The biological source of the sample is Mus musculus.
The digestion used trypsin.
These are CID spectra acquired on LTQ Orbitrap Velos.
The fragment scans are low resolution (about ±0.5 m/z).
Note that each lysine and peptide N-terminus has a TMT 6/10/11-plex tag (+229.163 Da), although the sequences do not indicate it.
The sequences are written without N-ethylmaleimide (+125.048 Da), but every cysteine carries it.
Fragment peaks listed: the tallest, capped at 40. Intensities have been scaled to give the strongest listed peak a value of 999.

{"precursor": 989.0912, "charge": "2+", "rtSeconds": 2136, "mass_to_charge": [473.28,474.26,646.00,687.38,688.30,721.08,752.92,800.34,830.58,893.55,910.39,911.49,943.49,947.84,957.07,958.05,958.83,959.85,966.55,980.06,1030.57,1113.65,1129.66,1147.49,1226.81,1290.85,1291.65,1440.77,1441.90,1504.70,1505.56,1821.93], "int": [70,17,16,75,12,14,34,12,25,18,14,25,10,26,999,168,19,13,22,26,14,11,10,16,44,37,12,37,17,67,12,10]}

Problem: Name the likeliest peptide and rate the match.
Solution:
1. AEAADLM[+15.9949]SLKPK [confident]

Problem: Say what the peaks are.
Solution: 687.38 b5, 688.30 b5 iso1, 752.92 b10(2+), 800.34 b6, 830.58 y3, 980.06 parent-H2O(2+), 1147.49 b9, 1290.85 y7, 1504.70 b10, 1505.56 b10 iso1

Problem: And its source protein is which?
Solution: Peroxiredoxin-like 2A (Prxl2a, Q9CYH2), residues 79 to 90.

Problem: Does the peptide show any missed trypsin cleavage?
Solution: Zero missed sites.

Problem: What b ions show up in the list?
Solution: b5, b6, b9 and b10.

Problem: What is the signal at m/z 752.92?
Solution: The peak at m/z 752.92 is b10(2+): the first 10 residues (AEAADLMSLK), charge 2+.